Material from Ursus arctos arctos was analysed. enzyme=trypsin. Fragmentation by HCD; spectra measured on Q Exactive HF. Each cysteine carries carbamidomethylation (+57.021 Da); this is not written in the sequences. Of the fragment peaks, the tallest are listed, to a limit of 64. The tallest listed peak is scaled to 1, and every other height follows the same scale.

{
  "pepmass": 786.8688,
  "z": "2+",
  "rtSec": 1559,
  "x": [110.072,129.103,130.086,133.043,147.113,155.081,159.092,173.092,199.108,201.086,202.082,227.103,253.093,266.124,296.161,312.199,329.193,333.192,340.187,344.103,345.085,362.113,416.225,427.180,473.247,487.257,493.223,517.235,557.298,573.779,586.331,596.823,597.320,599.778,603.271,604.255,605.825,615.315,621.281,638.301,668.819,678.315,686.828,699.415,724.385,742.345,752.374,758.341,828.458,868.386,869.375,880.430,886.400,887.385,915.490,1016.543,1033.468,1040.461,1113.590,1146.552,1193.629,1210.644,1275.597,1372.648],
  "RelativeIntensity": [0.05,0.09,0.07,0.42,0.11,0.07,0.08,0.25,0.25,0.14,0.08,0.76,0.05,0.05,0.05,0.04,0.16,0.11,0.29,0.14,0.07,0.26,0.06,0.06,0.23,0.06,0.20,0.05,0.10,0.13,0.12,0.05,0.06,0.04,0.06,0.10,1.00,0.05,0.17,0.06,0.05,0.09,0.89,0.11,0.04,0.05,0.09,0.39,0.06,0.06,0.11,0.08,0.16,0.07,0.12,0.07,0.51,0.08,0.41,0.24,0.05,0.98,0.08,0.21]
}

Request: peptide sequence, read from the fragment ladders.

The precursor has m/z 786.8688 and charge 2+, which gives a neutral mass of 1571.723 Da.

y series (read from the C-terminus; start 19.018, water plus a proton):
y1 147.113: +128.095 = K
y2 333.192: +186.079 = W
y3 493.223: +160.031 = C(+57.02)
y4 621.281: +128.058 = Q
y5 758.341: +137.060 = H
y6 886.400: +128.059 = Q
y7 1033.468: +147.068 = F
y8 1146.552: +113.084 = L/I
y9 1275.597: +129.045 = E
y10 1372.648: +97.051 = P
The last y ion falls 200.08 short of MH+, which corresponds to a gap consistent with A + E

b series read N-terminus first; origin at a proton (1.007):
b2 201.086: +200.079 = a gap consistent with A + E
b4 427.180: +226.094 = a gap consistent with E + P

From these steps alone: (200.079 Da)PELFQHQCWK. L is written for L/I.

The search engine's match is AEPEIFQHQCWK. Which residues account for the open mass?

200.079 = AE (calculated 200.080)
Peptide mass: 1571.719 Da (calculated).

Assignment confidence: 0.99
Fragment annotation: 147.11 = y1+, 333.19 = y2+, 493.22 = y3+, 621.28 = y4+, 758.34 = y5+, 886.40 = y6+, 1033.47 = y7+, 517.24 = y7++, 1146.55 = y8+, 573.78 = y8++, 1275.60 = y9+, 638.30 = y9++, 1372.65 = y10+, 686.83 = y10++, 201.09 = b2+, 427.18 = b4+, 129.10 = y1-H2O+, 130.09 = y1-NH3+, 603.27 = y4-H2O+, 604.26 = y4-NH3+, 869.38 = y6-NH3+, 678.32 = y10-NH3++, 742.35 = y11-H2O++, 173.09 = a2+, 340.19 = int PEI, 487.26 = int PEIF, 615.32 = int PEIFQ, 752.37 = int PEIFQH, 110.07 = Imm-H, 133.04 = Imm-C(cam), 159.09 = Imm-W
Another precursor seems to contribute: NSCPPTSELLGSPGR [z=2] - 202.08 = b2+, 329.19 = y3+, 362.11 = b3+, 416.23 = y4+, 473.25 = y5+, 586.33 = y6+, 699.42 = y7+, 828.46 = y8+, 915.49 = y9+, 1016.54 = y10+, 1113.59 = y11+, 1210.64 = y12+